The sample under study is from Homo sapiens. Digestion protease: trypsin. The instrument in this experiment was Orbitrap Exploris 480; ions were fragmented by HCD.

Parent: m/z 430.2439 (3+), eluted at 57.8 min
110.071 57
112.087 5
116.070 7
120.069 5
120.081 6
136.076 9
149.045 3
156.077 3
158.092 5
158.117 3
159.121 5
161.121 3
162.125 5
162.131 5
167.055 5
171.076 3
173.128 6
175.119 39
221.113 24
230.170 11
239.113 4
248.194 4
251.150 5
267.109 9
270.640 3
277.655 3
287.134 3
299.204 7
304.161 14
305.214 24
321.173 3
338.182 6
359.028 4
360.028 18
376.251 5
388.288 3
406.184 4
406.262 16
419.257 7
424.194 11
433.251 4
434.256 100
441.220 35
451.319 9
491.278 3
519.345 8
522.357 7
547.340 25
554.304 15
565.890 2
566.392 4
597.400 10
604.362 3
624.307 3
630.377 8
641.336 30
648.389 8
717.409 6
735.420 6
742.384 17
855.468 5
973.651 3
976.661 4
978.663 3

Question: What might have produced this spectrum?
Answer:
1. (tmtpro)-EITSLHER	secure

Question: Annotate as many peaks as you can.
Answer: 434.256 -> b1; 110.071 -> imm. H; 175.119 -> y1; 441.220 -> y3; 641.336 -> y5; 547.340 -> b2; 305.214 -> intact tag; 221.113 -> y3++; 742.384 -> y6; 406.262 -> a1; 554.304 -> y4; 304.161 -> y2; 424.194 -> y3-NH3; 267.109 -> int HE; 630.377 -> b3-H2O; 648.389 -> b3; 519.345 -> a2; 338.182 -> int SLH; 735.420 -> b4; 717.409 -> b4-H2O; 251.150 -> int LH; 158.092 -> y1-NH3; 855.468 -> y7; 112.087 -> imm. R-NH3; 239.113 -> int HE-CO; 624.307 -> y5-NH3; 277.655 -> y4++; 287.134 -> y2-NH3; 321.173 -> y5++

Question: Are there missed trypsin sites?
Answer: Missed cleavages: none.